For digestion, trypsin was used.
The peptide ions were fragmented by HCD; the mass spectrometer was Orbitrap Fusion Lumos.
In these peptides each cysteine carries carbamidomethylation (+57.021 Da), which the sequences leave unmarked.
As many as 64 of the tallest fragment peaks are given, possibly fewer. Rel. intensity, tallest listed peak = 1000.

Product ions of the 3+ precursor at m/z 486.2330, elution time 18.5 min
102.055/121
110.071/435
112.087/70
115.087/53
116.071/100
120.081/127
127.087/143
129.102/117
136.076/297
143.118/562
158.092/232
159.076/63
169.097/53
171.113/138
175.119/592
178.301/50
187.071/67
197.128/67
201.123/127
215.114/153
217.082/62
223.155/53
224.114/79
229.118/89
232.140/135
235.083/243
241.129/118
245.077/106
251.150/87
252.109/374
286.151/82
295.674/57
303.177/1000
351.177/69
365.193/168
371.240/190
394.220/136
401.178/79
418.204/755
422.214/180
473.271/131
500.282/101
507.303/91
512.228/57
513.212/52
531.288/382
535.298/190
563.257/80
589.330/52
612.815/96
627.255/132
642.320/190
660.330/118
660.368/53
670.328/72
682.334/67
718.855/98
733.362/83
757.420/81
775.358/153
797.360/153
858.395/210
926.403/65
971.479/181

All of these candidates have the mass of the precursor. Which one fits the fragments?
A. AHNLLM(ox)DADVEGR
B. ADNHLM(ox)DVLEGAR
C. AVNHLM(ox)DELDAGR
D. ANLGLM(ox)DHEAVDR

C
A count of matched b and y ions gives 2 for A, 3 for B, 13 for C and 1 for D.

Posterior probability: 99%
Interpreted peaks:
m/z 175.119: y1
m/z 232.140: y2
m/z 303.177: y3
m/z 418.204: y4
m/z 531.288: y5
m/z 660.330: y6
m/z 775.358: y7
m/z 171.113: b2
m/z 422.214: b4
m/z 535.298: b5
m/z 682.334: b6
m/z 797.360: b7
m/z 926.403: b8
m/z 158.092: y1-NH3
m/z 215.114: y2-NH3
m/z 286.151: y3-NH3
m/z 401.178: y4-NH3
m/z 642.320: y6-H2O
m/z 858.395: y8-CH4SO
m/z 971.479: y9-CH4SO
m/z 733.362: b7-CH4SO
m/z 143.118: a2
m/z 394.220: a4
m/z 507.303: a5
m/z 159.076: internal DA-CO
m/z 187.071: internal DA
m/z 201.123: internal LD-CO
m/z 217.082: internal DE-CO
m/z 223.155: internal HL-CO
m/z 224.114: internal NH-CO
m/z 229.118: internal LD
m/z 245.077: internal DE
m/z 251.150: internal HL
m/z 252.109: internal NH
m/z 351.177: internal VNH
m/z 365.193: internal NHL
m/z 512.228: internal NHLM(ox)
m/z 513.212: internal HLM(ox)D
m/z 102.055: Imm-E
m/z 110.071: Imm-H
m/z 112.087: Imm-R-NH3